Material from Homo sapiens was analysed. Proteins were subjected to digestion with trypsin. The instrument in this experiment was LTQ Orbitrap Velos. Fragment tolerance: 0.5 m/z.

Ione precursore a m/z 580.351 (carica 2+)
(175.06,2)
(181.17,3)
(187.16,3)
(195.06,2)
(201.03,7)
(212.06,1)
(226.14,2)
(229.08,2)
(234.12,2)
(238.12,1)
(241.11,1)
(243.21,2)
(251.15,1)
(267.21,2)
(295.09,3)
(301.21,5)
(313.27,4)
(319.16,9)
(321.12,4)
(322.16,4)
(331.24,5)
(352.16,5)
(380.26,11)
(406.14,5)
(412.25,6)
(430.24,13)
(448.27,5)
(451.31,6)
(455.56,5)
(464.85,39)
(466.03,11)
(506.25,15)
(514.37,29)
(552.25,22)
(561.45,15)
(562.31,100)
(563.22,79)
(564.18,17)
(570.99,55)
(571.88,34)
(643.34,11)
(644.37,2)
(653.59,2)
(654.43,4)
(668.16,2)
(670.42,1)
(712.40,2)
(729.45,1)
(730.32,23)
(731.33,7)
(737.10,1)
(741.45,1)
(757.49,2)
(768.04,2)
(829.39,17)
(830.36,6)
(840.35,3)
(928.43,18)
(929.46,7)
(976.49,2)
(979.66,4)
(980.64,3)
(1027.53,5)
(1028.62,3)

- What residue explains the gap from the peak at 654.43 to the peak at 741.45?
  Peak-to-peak difference 87.02; matches serine (S), residue mass 87.03.

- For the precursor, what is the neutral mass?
  1158.687 Da. Working: subtract the proton mass 1.00728 from the m/z, then multiply by 2.

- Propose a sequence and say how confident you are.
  {"K[+4.0251]VVVSHSTHR[+6.0201]": 0.99}

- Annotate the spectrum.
  181.17 is y1, 301.21 is y2-NH3, 322.16 is y5++, 331.24 is b3, 412.25 is b4-H2O, 430.24 is b4, 464.85 is y8++, 506.25 is y4, 514.37 is y9++, 570.99 is precursor-H2O++, 643.34 is y5, 644.37 is y5 isotope, 654.43 is b6, 730.32 is y6, 731.33 is y6 isotope, 741.45 is b7, 829.39 is y7, 830.36 is y7 isotope, 928.43 is y8, 929.46 is y8 isotope, 979.66 is b9, 980.64 is b9 isotope, 1027.53 is y9, 1028.62 is y9 isotope

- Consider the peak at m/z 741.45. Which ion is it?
  At m/z 741.45 the ion is b7, which denotes the first 7 residues (KVVVSHS), charge 1+.

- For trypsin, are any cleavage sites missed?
  Zero missed sites.

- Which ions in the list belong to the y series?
  y1, y4, y5, y6, y7, y8 and y9.

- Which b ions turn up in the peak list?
  b3, b4, b6, b7 and b9.